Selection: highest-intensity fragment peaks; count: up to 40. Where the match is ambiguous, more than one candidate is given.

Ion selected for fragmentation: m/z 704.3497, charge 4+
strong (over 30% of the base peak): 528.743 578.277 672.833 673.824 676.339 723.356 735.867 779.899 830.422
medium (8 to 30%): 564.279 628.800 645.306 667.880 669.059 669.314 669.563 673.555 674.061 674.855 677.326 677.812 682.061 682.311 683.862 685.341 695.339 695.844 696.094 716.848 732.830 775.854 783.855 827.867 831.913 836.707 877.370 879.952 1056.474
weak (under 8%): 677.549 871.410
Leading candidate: ERMVEPENAVTITPLRPEDDYSPR
Reliability: 0.90
PTMs: none; Matched intensity: 58%; Backbone bonds with an ion: 7 of 23; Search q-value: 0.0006; Source protein: Protein scribble homolog (Scrib, Q80U72); Protein's organism: Mus musculus
Labelled peaks: y11(2+) at 672.833; y12(2+) at 723.356; y13(2+) at 779.899; y14(2+) at 830.422; y15(2+) at 879.952; b5 at 645.306; b7 at 871.410; b9 at 1056.474; b9(2+) at 528.743; b10(2+) at 578.277; b11(2+) at 628.800; b12(2+) at 685.341; b13(2+) at 735.867; b12-H2O(2+) at 676.339

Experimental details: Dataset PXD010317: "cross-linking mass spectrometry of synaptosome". The sample material stems from Mus musculus. Sample conditions: run type: fraction series; strain: C57BL/6; material: cerebellum; extract: synaptosome fraction; treatment: DSSO cross-linking; fraction: SCX fraction 17. The proteins underwent trypsin digestion. Data were collected with CID fragmentation on LTQ Orbitrap Elite.